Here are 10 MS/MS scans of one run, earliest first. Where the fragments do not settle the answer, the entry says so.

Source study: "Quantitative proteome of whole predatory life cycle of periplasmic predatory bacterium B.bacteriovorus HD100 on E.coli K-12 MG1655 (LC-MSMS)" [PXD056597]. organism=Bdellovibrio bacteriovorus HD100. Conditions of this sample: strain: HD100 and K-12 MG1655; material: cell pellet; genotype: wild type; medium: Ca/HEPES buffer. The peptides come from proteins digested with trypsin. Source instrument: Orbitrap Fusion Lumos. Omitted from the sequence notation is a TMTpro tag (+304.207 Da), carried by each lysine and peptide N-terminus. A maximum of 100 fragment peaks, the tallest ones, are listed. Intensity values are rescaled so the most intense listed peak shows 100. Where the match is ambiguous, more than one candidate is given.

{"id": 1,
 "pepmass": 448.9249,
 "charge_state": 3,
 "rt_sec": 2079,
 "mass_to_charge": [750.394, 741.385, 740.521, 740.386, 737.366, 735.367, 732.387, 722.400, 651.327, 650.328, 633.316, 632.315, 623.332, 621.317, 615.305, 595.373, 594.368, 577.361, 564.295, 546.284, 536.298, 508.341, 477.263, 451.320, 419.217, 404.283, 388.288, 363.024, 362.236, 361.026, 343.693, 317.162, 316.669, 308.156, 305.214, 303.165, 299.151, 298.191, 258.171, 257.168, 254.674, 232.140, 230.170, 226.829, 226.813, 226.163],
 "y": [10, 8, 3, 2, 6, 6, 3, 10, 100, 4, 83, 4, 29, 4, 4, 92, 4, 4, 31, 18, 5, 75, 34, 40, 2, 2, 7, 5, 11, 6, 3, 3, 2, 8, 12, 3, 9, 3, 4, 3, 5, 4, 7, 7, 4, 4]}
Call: GDSSVSGK, firm
Mods: only the fixed ones
Chemical formula: C44[13C]14H99N11[15N]4O20
Precursor error: -1.0 ppm
Matched intensity: 82%
Taxon: Bdellovibrio bacteriovorus
Peak labels: 226.163 is y1²⁺, 254.674 is y2²⁺, 298.191 is y3²⁺, 305.214 is whole tag, 362.236 is b1, 451.320 is y1, 477.263 is b2, 508.341 is y2, 536.298 is a3, 546.284 is b3-H2O, 564.295 is b3, 577.361 is y3-H2O, 595.373 is y3, 623.332 is a4, 633.316 is b4-H2O, 651.327 is b4, 722.400 is a5, 732.387 is b5-H2O, 750.394 is b5

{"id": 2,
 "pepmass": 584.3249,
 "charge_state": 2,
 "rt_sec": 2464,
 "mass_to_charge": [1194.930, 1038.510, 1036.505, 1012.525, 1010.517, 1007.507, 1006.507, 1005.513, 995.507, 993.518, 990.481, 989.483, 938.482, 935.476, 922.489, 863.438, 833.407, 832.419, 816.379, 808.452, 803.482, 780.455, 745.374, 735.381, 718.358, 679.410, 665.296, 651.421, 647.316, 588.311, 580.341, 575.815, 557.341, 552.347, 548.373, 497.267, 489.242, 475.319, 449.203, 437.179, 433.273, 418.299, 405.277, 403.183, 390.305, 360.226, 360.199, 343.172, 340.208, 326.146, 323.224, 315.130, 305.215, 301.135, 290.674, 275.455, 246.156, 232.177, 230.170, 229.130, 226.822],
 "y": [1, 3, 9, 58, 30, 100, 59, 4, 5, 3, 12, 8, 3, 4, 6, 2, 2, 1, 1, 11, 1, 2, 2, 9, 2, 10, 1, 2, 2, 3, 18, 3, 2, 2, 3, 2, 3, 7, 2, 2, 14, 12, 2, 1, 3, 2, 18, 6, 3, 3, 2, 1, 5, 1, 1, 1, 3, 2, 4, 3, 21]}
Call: QFVENAR, firm
Mods: only the fixed ones
Chemical formula: C45[13C]7H83N13[15N]2O15
Precursor error: -1.4 ppm
Matched intensity: 25%
Taxon: Bdellovibrio bacteriovorus
Peak labels: 229.130 is y2-NH3, 246.156 is y2, 305.215 is whole tag, 315.130 is internal-ENA, 343.172 is y3-NH3, 360.199 is y3, 405.277 is a1, 433.273 is b1, 489.242 is y4, 552.347 is a2, 575.815 is precursor-NH3²⁺, 580.341 is b2, 588.311 is y5, 651.421 is a3, 679.410 is b3, 718.358 is y6-NH3, 735.381 is y6, 780.455 is a4, 808.452 is b4, 922.489 is b5

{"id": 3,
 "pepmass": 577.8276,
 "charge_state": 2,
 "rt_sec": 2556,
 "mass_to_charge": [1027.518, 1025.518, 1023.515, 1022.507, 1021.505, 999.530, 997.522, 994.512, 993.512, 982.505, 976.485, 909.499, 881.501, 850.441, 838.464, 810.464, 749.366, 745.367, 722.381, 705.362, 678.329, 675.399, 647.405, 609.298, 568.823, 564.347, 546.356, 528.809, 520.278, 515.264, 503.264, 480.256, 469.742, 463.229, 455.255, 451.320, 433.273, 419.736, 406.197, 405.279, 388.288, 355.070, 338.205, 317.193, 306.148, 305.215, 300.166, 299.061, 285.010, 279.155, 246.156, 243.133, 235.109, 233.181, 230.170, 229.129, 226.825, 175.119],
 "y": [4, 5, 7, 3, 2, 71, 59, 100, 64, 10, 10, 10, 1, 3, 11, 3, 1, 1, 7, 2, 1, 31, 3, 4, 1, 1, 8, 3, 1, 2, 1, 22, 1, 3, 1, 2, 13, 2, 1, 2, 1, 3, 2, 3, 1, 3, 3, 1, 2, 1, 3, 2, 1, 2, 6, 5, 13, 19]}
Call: QLEYAAR, firm
Mods: only the fixed ones
Chemical formula: C45[13C]7H84N12[15N]2O15
Precursor error: -0.8 ppm
Matched intensity: 29%
Taxon: Bdellovibrio bacteriovorus
Peak labels: 175.119 is y1, 229.129 is y2-NH3, 246.156 is y2, 300.166 is y3-NH3, 305.215 is whole tag, 317.193 is y3, 405.279 is a1, 406.197 is internal-LEY, 433.273 is b1, 463.229 is y4-NH3, 480.256 is y4, 546.356 is b2, 568.823 is precursor-H2O²⁺, 609.298 is y5, 647.405 is a3, 675.399 is b3, 705.362 is y6-NH3, 722.381 is y6, 810.464 is a4, 838.464 is b4, 881.501 is a5, 909.499 is b5

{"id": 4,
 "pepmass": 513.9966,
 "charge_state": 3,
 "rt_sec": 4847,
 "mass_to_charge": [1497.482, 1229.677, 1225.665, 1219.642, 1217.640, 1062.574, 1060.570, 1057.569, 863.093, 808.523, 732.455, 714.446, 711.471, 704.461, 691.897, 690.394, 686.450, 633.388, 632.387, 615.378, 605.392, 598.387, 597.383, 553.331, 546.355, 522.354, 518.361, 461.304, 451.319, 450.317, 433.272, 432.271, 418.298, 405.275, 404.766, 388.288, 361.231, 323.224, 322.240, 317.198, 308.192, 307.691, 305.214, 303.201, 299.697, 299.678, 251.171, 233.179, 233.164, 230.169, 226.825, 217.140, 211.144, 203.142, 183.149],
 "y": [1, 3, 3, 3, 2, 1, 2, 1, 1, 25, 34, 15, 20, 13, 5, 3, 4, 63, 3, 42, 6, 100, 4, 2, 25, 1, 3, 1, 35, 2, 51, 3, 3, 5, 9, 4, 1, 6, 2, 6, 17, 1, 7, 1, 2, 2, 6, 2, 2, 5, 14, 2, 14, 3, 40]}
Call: QISVPIFK, firm
Mods: only the fixed ones
Chemical formula: C61[13C]14H124N12[15N]4O17
Precursor error: -0.1 ppm
Matched intensity: 81%
Taxon: Bdellovibrio bacteriovorus
Peak labels: 183.149 is internal-PI-CO, 211.144 is internal-PI, 299.697 is y2²⁺, 303.201 is y5³⁺, 305.214 is whole tag, 404.766 is y4²⁺, 405.275 is a1, 433.272 is b1, 451.319 is y1, 518.361 is a2, 546.355 is b2, 598.387 is y2, 605.392 is a3, 615.378 is b3-H2O, 633.388 is b3, 704.461 is a4, 711.471 is y3, 714.446 is b4-H2O, 732.455 is b4, 808.523 is y4

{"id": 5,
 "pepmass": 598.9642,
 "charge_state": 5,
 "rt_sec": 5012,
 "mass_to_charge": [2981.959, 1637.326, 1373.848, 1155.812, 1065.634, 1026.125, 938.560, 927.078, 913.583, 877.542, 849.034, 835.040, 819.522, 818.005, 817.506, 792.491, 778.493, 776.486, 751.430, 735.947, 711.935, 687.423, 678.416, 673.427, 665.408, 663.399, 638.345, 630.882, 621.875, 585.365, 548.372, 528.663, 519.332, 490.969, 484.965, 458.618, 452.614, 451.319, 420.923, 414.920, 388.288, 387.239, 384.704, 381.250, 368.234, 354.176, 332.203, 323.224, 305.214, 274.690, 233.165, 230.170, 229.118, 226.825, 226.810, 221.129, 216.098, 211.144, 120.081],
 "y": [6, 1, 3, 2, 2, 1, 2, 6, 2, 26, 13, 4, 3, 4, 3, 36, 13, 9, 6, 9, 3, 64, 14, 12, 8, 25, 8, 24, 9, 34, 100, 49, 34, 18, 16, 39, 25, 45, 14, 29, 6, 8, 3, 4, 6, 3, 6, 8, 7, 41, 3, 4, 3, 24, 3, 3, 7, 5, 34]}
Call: LKHDGTLPIIGVNTFIDPK, firm
Mods: only the fixed ones
Chemical formula: C120[13C]21H231N27[15N]6O36
Precursor error: +2.0 ppm
Matched intensity: 73%
Taxon: Bdellovibrio bacteriovorus
Peak labels: 120.081 is imm F, 211.144 is internal-LP, 216.098 is internal-NT, 229.118 is internal-ID, 274.690 is y2²⁺, 305.214 is whole tag, 332.203 is y3²⁺, 368.234 is b4³⁺, 381.250 is internal-PIIG, 387.239 is b5³⁺, 420.923 is b6³⁺, 451.319 is y1, 458.618 is b7³⁺, 490.969 is b8³⁺, 528.663 is b9³⁺, 548.372 is y2, 585.365 is b11³⁺, 621.875 is b6-H2O²⁺, 630.882 is b6²⁺, 663.399 is y3, 678.416 is b7-H2O²⁺, 687.423 is b7²⁺, 735.947 is b8²⁺, 776.486 is y4, 792.491 is b9²⁺, 849.034 is b10²⁺, 877.542 is b11²⁺, 927.078 is b12²⁺, 1373.848 is b7

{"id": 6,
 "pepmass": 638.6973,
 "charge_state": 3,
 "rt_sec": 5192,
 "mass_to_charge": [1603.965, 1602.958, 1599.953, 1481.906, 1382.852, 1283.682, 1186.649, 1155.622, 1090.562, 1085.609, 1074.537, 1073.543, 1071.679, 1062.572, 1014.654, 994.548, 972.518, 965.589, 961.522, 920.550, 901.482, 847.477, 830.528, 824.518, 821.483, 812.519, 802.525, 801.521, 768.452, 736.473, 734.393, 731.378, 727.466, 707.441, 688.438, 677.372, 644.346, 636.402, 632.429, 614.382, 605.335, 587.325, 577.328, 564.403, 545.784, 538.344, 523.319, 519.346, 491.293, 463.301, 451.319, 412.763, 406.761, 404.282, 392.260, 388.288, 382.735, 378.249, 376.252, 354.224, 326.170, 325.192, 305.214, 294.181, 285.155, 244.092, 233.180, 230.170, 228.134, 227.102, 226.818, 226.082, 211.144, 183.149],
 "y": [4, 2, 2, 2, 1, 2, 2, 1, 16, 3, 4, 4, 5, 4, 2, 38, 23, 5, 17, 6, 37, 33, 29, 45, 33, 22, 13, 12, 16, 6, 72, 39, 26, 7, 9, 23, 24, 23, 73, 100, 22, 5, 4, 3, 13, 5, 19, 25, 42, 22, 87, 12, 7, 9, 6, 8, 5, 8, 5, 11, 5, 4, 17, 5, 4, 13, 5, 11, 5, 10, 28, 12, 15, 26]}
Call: WWGLNEPLYK, firm
Mods: only the fixed ones
Chemical formula: C81[13C]14H138N16[15N]4O21
Precursor error: +0.2 ppm
Matched intensity: 42%
Taxon: Bdellovibrio bacteriovorus
Peak labels: 285.155 is internal-GLN, 305.214 is whole tag, 412.763 is y4²⁺, 451.319 is y1, 463.301 is a1, 491.293 is b1, 614.382 is y2, 677.372 is b2, 727.466 is y3, 734.393 is b3, 824.518 is y4, 847.477 is b4, 961.522 is b5, 1062.572 is a6, 1073.543 is b6-NH3, 1090.562 is b6, 1283.682 is b8-NH3

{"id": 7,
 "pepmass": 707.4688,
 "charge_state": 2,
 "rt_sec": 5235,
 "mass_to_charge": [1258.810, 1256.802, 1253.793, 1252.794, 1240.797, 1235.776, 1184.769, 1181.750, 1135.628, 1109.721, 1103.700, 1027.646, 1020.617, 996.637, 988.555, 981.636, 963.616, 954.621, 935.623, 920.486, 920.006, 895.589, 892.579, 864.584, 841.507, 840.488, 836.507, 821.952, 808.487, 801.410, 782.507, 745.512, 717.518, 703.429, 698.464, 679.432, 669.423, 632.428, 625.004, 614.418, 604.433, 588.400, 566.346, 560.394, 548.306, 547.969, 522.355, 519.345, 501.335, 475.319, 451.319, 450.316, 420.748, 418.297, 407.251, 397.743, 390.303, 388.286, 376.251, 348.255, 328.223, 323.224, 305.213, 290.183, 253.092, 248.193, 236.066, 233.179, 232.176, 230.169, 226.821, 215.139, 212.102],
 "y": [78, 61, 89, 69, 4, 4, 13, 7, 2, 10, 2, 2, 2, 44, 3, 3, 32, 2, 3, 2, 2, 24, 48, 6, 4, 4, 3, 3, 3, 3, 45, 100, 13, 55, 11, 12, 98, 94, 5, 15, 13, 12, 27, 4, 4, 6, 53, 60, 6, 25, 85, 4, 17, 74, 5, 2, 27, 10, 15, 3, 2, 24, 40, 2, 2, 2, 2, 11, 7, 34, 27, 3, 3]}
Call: LTLIFAK, firm
Mods: only the fixed ones
Chemical formula: C56[13C]14H118N10[15N]4O15
Precursor error: -1.5 ppm
Matched intensity: 56%
Taxon: Bdellovibrio bacteriovorus
Peak labels: 215.139 is internal-TL, 305.213 is whole tag, 328.223 is internal-TLI, 390.303 is a1, 418.297 is b1, 451.319 is y1, 501.335 is b2-H2O, 519.345 is b2, 522.355 is y2, 604.433 is a3, 614.418 is b3-H2O, 632.428 is b3, 669.423 is y3, 698.464 is precursor-H2O²⁺, 717.518 is a4, 745.512 is b4, 782.507 is y4, 864.584 is a5, 892.579 is b5, 895.589 is y5, 935.623 is a6, 963.616 is b6, 996.637 is y6

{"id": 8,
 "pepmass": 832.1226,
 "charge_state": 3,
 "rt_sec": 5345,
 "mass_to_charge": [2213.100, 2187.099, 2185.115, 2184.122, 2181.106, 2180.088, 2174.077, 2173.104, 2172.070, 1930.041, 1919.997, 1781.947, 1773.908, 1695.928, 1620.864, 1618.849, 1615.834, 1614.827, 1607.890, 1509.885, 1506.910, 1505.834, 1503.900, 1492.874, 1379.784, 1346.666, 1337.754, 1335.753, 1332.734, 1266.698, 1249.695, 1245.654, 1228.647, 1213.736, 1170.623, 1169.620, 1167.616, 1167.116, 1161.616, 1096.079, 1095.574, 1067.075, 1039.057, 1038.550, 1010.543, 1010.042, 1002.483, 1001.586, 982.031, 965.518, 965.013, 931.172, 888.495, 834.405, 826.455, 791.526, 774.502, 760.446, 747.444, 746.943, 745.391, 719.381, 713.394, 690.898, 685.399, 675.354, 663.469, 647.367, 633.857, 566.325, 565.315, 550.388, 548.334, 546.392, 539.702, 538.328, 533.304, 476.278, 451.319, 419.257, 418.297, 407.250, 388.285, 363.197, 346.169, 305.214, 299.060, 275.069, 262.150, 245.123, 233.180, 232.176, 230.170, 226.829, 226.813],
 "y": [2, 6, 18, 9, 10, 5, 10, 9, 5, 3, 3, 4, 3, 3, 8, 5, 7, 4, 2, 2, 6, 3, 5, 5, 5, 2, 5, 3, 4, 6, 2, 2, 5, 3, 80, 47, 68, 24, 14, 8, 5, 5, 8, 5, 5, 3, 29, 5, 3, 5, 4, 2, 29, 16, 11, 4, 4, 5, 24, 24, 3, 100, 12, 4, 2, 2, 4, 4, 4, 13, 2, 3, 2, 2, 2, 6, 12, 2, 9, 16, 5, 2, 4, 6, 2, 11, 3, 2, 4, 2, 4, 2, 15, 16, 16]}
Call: NFFSSDLLKDWGLTSR, firm
Mods: only the fixed ones
Chemical formula: C102[13C]14H178N24[15N]4O32
Precursor error: -2.1 ppm
Matched intensity: 43%
Taxon: Bdellovibrio bacteriovorus
Peak labels: 245.123 is y2-NH3, 262.150 is y2, 305.214 is whole tag, 346.169 is y3-NH3, 363.197 is y3, 419.257 is b1, 476.278 is y4, 533.304 is y5, 538.328 is a2, 566.325 is b2, 633.857 is y8²⁺, 685.399 is a3, 713.394 is b3, 719.381 is y6, 746.943 is y10²⁺, 747.444 is y10²⁺ 13C, 774.502 is internal-DLLK, 826.455 is precursor-NH3³⁺, 834.405 is y7, 888.495 is b10²⁺, 965.013 is y14²⁺, 965.518 is y14²⁺ 13C, 1002.483 is b6, 1010.042 is b12²⁺, 1010.543 is b12²⁺ 13C, 1038.550 is y15²⁺, 1039.057 is y15²⁺ 13C, 1228.647 is b8, 1249.695 is y8-NH3, 1266.698 is y8, 1379.784 is y9, 1492.874 is y10, 1607.890 is y11, 1781.947 is y13

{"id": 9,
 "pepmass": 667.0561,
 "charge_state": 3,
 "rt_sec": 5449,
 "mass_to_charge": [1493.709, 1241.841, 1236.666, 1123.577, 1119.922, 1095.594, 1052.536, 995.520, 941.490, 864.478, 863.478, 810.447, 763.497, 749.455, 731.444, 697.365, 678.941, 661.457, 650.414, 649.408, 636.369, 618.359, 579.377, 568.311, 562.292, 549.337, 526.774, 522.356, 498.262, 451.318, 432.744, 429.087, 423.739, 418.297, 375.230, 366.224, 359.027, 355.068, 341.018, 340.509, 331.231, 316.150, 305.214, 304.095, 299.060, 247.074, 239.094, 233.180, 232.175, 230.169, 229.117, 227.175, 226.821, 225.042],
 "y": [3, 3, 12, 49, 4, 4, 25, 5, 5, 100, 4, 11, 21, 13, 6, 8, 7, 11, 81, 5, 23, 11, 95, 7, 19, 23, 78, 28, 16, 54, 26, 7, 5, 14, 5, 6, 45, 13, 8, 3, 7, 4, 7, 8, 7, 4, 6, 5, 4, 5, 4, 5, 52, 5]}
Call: LMSLDMGALIAGAK, firm
Mods: only the fixed ones
Chemical formula: C76[13C]14H157N17[15N]4O24S2
Precursor error: -1.9 ppm
Matched intensity: 60%
Taxon: Bdellovibrio bacteriovorus
Peak labels: 227.175 is internal-LI, 229.117 is internal-LD, 247.074 is internal-DM, 304.095 is internal-DMG, 305.214 is whole tag, 316.150 is internal-SLD, 418.297 is b1, 451.318 is y1, 522.356 is y2, 549.337 is b2, 579.377 is y3, 618.359 is b3-H2O, 636.369 is b3, 650.414 is y4, 731.444 is b4-H2O, 749.455 is b4, 763.497 is y5, 864.478 is b5, 995.520 is b6, 1052.536 is b7, 1123.577 is b8, 1236.666 is b9

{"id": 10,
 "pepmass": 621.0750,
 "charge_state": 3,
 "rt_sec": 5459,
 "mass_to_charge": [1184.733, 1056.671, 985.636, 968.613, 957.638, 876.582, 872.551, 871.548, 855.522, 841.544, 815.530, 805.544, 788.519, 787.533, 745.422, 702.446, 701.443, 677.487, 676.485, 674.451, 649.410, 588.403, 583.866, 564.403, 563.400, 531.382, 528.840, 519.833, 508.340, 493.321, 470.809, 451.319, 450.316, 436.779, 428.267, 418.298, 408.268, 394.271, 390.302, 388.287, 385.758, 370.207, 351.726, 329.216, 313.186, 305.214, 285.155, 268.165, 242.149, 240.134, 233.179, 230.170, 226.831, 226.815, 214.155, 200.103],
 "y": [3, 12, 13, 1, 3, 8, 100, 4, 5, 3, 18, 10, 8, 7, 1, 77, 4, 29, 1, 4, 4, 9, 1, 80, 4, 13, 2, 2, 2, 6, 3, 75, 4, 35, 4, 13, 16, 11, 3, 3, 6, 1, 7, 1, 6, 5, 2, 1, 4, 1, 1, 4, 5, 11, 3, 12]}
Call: LLGNIGIAQLIK, fair; alternatively LIGNIGIAQLIK, speculative
Peak labels (best match): 200.103 is internal-AQ, 214.155 is internal-QL-CO, 242.149 is internal-QL, 285.155 is internal-LGN, 305.214 is whole tag, 313.186 is internal-IAQ, 370.207 is internal-GIAQ, 390.302 is a1, 418.298 is b1, 451.319 is y1, 531.382 is b2, 564.403 is y2, 588.403 is b3, 674.451 is a4, 677.487 is y3, 702.446 is b4, 787.533 is y4-H2O, 788.519 is y4-NH3, 805.544 is y4, 815.530 is b5, 855.522 is b6-NH3, 872.551 is b6, 876.582 is y5, 957.638 is a7, 968.613 is b7-NH3, 985.636 is b7, 1056.671 is b8, 1184.733 is b9